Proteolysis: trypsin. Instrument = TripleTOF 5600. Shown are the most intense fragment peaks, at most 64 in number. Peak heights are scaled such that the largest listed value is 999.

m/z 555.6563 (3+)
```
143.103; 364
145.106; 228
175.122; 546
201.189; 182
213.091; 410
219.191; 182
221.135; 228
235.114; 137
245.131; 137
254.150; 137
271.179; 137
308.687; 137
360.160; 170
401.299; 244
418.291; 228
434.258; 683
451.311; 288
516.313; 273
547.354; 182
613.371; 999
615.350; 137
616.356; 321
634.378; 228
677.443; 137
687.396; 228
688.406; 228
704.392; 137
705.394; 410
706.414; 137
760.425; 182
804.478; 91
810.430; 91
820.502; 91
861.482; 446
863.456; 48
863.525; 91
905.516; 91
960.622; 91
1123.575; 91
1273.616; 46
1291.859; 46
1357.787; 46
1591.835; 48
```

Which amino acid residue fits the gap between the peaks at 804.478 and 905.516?
Spacing 101.038 -> threonine (T), residue mass 101.048.

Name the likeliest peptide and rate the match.
[iTRAQ8plex]-ELSAVTFPDIIR [confident]

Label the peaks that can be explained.
175.122 → y1
516.313 → y4
613.371 → y5
760.425 → y6
861.482 → y7
616.356 → y11^2+
434.258 → b1
634.378 → b3
804.478 → b5
905.516 → b6
271.179 → y2-NH3
687.396 → b4-H2O

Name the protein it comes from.
Signal transducer and activator of transcription 1-alpha/beta (STAT1, P42224), residues 638 to 649.